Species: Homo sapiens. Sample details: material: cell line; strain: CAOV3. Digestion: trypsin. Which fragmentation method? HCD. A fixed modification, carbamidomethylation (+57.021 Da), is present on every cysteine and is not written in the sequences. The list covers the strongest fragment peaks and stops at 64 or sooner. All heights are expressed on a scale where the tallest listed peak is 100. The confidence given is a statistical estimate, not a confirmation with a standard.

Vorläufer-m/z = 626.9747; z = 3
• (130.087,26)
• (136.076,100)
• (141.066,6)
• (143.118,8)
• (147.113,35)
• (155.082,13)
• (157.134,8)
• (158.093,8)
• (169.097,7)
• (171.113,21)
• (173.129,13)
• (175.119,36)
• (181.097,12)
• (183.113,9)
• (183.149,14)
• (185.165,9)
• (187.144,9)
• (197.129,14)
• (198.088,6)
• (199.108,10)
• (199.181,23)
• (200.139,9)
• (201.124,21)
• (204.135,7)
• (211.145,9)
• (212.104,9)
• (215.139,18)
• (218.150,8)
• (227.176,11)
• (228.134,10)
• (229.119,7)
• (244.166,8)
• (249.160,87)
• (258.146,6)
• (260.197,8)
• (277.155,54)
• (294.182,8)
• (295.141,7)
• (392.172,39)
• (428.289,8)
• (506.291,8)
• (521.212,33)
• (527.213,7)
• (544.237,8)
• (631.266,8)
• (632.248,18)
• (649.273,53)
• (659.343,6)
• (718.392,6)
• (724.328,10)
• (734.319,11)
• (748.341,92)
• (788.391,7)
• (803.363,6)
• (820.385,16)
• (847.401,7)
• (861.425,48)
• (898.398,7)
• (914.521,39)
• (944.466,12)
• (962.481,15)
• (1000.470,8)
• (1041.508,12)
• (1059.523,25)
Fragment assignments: 175.119 y(1); 392.172 y(3); 521.212 y(4); 649.273 y(5); 748.341 y(6); 861.425 y(7); 962.481 y(8); 1059.523 y(9); 277.155 b(2); 820.385 b(8); 158.093 y(1)-NH3; 631.266 y(5)-H2O; 632.248 y(5)-NH3; 944.466 y(8)-H2O; 1041.508 y(9)-H2O; 803.363 b(8)-NH3; 1000.470 b(10)-H2O; 249.160 a(2); 143.118 int. IG-CO; 171.113 int. IG; 181.097 int. PT-H2O; 187.144 int. TI-CO; 197.129 int. TI-H2O; 199.108 int. PT; 199.181 int. LI-CO; 200.139 int. VQ-CO; 212.104 int. NP; 215.139 int. TI; 227.176 int. LI; 228.134 int. VQ; 258.146 int. IGS; 136.076 imm Y
Sequence: YLIGSGDNPTIVQEGCR
Confidence: almost certain, 99%
Theoretical neutral mass: 1877.8942 Da
Error: +4.3 ppm
Cleavages seen: 9 of 16
Protein's organism: Homo sapiens
Measured neutral mass: 1877.902 Da
Stretches of unproven order: Y1-L2, I3-N8, G15-C16